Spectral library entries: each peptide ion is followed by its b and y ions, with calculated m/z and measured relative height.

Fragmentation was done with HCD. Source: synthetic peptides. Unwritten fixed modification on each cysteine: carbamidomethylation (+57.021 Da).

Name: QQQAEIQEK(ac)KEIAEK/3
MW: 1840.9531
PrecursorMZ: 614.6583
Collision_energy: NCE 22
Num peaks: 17
147.113 3 y1
257.124 11 b2
347.193 1 y3
359.211 3 y6^2+
385.183 1 b3
444.263 4 y7^2+
460.277 1 y4
508.785 10 y8^2+
572.814 33 y9^2+
589.319 3 y5
629.356 65 y10^2+
693.877 73 y11^2+
717.414 1 y6
729.396 100 y12^2+
793.425 78 y13^2+
848.431 2 b14^2+
857.455 5 y14^2+

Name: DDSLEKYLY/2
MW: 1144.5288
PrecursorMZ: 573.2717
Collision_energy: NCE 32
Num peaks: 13
182.081 100 y1
231.061 51 b2
295.165 13 y2
318.093 28 b3
431.177 8 b4
560.220 20 b5
586.324 14 y4
688.315 12 b6
715.366 23 y5
828.450 8 y6
851.378 56 b7
915.482 9 y7
964.462 24 b8

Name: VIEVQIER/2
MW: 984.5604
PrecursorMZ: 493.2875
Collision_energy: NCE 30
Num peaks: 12
175.119 5 y1
213.160 28 b2
304.162 5 y2
322.690 1 y5^2+
342.202 10 b3
417.246 7 y3
441.271 2 b4
443.753 2 y7^2+
545.304 17 y4
644.373 29 y5
773.415 100 y6
886.499 10 y7

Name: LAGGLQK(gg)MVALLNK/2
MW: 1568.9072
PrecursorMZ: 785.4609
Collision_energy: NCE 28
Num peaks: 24
147.113 22 y1
185.128 16 b2
242.150 9 b3
261.156 65 y2
299.171 22 b4
374.240 47 y3
412.255 18 b5
487.324 28 y4
558.361 41 y5
579.837 12 y9^2+
636.379 23 y10^2+
657.429 17 y6
664.890 22 y11^2+
693.400 100 y12^2+
728.919 64 y13^2+
782.452 17 b7
788.470 48 y7
913.492 17 b8
1030.608 44 y8
1083.598 20 b10
1158.666 35 y9
1196.682 27 b11
1309.766 30 b12
1385.793 15 y12

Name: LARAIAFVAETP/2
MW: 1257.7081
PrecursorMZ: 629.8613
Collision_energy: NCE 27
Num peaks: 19
116.071 100 y1
185.128 4 b2
217.118 65 y2
341.230 2 b3
346.161 2 y3
372.232 7 b7^2+
412.267 2 b4
417.198 1 y4
421.766 41 b8^2+
457.285 49 b9^2+
521.806 22 b10^2+
525.351 9 b5
572.330 39 b11^2+
596.388 12 b6
743.456 42 b7
842.525 84 b8
913.562 56 b9
1042.604 88 b10
1143.652 80 b11

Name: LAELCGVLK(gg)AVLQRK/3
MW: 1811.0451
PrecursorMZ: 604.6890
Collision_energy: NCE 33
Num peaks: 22
147.113 11 y1
185.128 53 b2
303.214 8 y2
314.171 31 b3
427.255 6 b4
431.272 13 y3
478.804 6 y7^2+
535.346 22 y8^2+
544.357 30 y4
584.880 7 y9^2+
613.391 37 y10^2+
643.425 19 y5
693.406 100 y11^2+
714.462 38 y6
743.376 6 b7
749.948 64 y12^2+
814.469 81 y13^2+
849.988 59 y14^2+
856.460 5 b8
956.600 28 y7
1069.684 26 y8
1225.774 14 y10

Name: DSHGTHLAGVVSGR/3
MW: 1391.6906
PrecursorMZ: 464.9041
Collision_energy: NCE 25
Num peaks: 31
175.119 4 y1
203.066 2 b2
209.624 2 y4^2+
232.140 3 y2
259.158 2 y5^2+
318.130 41 b6^2+
319.172 22 y3
323.188 1 y7^2+
340.125 6 b3
374.672 72 b7^2+
379.730 6 y8^2+
397.147 1 b4
410.191 56 b8^2+
418.241 54 y4
438.702 40 b9^2+
448.259 4 y9^2+
488.236 18 b10^2+
498.194 4 b5
498.783 3 y10^2+
517.309 12 y5
527.294 25 y11^2+
537.770 3 b11^2+
574.331 100 y6
581.286 2 b12^2+
595.823 13 y12^2+
635.253 51 b6
645.368 89 y7
748.337 3 b7
758.452 8 y8
876.396 4 b9
975.464 2 b10

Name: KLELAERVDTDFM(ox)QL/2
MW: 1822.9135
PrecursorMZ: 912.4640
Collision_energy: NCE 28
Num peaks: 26
132.102 2 y1
242.186 10 b2
260.160 35 y2
371.229 13 b3
407.196 36 y3
484.313 12 b4
554.264 15 y4
555.350 7 b5
635.836 20 b11^2+
684.393 7 b6
709.370 29 b12^2+
770.339 8 y6
782.887 73 b13^2+
840.494 13 b7
846.917 100 b14^2+
848.417 4 y14^2+
939.562 16 b8
1054.589 34 b9
1140.535 7 y9
1155.637 11 b10
1269.578 5 y10
1270.664 39 b11
1340.615 8 y11
1417.732 15 b12
1453.699 5 y12
1564.768 7 b13

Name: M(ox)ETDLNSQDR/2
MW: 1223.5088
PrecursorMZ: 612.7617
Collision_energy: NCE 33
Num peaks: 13
175.119 31 y1
277.085 53 b2
290.146 8 y2
378.133 13 b3
418.204 8 y3
493.160 15 b4
505.237 37 y4
606.244 4 b5
619.279 61 y5
732.363 47 y6
847.390 60 y7
948.438 100 y8
1077.481 19 y9

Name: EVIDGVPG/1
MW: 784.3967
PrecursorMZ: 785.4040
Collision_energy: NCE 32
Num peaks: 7
173.092 70 y2
229.118 100 b2
272.160 8 y3
342.202 24 b3
457.229 13 b4
514.251 79 b5
613.319 15 b6

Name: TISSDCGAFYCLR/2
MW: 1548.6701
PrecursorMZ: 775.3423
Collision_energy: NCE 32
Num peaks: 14
175.119 12 y1
215.139 41 b2
288.203 7 y2
302.171 9 b3
448.234 18 y3
523.731 3 y8^2+
611.297 31 y4
758.365 48 y5
829.403 19 y6
886.424 52 y7
1046.455 51 y8
1161.482 27 y9
1248.514 30 y10
1335.546 100 y11

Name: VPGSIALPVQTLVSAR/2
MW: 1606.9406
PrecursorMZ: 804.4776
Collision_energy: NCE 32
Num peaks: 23
175.119 2 y1
197.128 3 b2
254.150 2 b3
333.188 2 y3
341.182 6 b4
432.257 2 y4
454.266 4 b5
485.788 2 y9^2+
525.303 9 b6
542.330 1 y10^2+
545.341 1 y5
638.387 7 b7
646.388 3 y6
754.943 7 y15^2+
774.447 4 y7
873.515 3 y8
970.568 100 y9
1083.652 19 y10
1154.689 28 y11
1267.773 6 y12
1354.805 2 y13
1411.827 9 y14
1508.880 1 y15